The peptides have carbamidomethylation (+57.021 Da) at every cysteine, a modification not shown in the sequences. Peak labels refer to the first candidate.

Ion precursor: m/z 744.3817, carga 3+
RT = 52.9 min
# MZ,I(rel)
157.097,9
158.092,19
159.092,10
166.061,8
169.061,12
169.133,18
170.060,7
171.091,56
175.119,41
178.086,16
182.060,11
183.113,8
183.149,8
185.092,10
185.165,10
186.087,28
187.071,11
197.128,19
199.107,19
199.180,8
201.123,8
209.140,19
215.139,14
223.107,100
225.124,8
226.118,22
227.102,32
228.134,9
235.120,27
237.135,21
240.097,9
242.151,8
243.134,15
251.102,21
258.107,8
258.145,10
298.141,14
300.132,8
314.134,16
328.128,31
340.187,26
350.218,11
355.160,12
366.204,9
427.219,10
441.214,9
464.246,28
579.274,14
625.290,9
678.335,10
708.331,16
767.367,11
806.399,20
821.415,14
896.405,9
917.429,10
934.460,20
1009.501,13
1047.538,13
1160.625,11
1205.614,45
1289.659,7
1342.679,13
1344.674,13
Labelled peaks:
ion	m/z
y1+	175.119
y6+	767.367
y7+	896.405
y8+	1009.501
y10+	1205.614
y11+	1342.679
b2+	251.102
y1-NH3+	158.092
a2+	223.107
int(SPE)	314.134
int(PEL)	340.187
int(IVH)	350.218
int(SPEL)	427.219
Potential peptides: {"SYSPELIVHPVLEESYNVR": 0.90}
Intensity explained: 31%
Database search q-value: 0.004
Observed mass: 2230.123 Da
Residues the ladder does not order: S1-Y2, S3-V8, P10-V11, E14-V18

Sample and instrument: The digest was prepared with trypsin. Method used for fragmentation: HCD.